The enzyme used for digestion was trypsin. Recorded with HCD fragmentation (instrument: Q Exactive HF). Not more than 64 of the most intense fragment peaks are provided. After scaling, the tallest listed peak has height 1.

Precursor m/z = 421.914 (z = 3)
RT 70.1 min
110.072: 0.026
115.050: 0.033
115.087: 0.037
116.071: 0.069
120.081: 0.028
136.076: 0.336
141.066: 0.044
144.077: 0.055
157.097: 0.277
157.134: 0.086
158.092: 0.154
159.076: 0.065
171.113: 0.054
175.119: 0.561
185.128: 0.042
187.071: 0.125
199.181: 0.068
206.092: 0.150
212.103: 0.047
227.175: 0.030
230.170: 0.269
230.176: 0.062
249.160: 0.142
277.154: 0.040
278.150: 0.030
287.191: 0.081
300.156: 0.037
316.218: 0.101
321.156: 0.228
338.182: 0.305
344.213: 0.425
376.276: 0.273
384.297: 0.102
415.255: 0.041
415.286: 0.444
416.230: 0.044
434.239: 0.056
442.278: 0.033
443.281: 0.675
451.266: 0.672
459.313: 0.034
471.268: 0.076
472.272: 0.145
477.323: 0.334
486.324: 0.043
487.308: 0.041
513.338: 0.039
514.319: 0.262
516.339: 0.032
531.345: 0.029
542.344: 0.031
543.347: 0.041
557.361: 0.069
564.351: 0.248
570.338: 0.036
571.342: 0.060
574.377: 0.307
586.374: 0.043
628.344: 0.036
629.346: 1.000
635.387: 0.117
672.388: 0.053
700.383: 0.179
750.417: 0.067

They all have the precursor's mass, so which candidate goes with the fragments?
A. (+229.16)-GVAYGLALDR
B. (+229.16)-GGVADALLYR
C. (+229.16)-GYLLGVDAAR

B

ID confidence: 99%
Explained peaks:
136.076 Y immonium
157.097 int. GV
157.134 int. AL-CO
158.092 y1-NH3
159.076 int. AD-CO
171.113 int. VA
175.119 y1
185.128 int. AL
187.071 int. AD
199.181 int. LL-CO
227.175 int. LL
230.170 cleaved tag
249.160 int. LY-CO
277.154 int. LY
287.191 b1
300.156 int. DAL
316.218 a2
321.156 y2-NH3
338.182 y2
344.213 b2
415.286 a3
434.239 y3-NH3
443.281 b3
451.266 y3
486.324 a4
514.319 b4
564.351 y4
629.346 b5
635.387 y5
672.388 a6
700.383 b6
750.417 y6